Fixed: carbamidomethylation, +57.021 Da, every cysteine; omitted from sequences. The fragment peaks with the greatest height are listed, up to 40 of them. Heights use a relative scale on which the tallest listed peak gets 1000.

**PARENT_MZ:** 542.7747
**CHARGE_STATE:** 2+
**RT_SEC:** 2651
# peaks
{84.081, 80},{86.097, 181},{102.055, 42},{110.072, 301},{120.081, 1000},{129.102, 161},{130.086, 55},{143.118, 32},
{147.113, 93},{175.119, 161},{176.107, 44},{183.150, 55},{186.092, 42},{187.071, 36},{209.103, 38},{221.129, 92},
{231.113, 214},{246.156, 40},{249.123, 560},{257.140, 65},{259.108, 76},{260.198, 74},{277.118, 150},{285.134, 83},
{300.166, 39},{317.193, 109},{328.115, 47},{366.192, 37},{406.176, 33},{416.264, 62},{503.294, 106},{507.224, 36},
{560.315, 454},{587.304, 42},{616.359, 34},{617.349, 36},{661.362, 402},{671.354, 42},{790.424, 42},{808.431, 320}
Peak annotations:
* 102.055 = a1
* 120.081 = imm(F)
* 175.119 = y1
* 246.156 = y2
* 249.123 = a2
* 259.108 = b2-H2O
* 277.118 = b2
* 300.166 = y3-NH3
* 317.193 = y3
* 406.176 = b3-H2O
* 416.264 = y4
* 503.294 = y5
* 507.224 = b4-H2O
* 560.315 = y6
* 661.362 = y7
* 790.424 = y8-H2O
* 808.431 = y8
Peptide matches:
* EFFTGSVAAR [99%]
Mods: none
Molecular formula: C49H73N13O15
Calculated monoisotopic mass: 1083.5349 Da
Matched intensity: 66%
Cleavages seen: 8 of 9
Observed mass: 1083.535 Da

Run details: The sample was obtained from Microbacterium sp. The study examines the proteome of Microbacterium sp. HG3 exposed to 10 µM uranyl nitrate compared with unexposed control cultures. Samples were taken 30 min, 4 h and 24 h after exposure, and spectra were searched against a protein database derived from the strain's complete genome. Enzyme used for proteolysis: trypsin. The measurements were made on Q Exactive HF.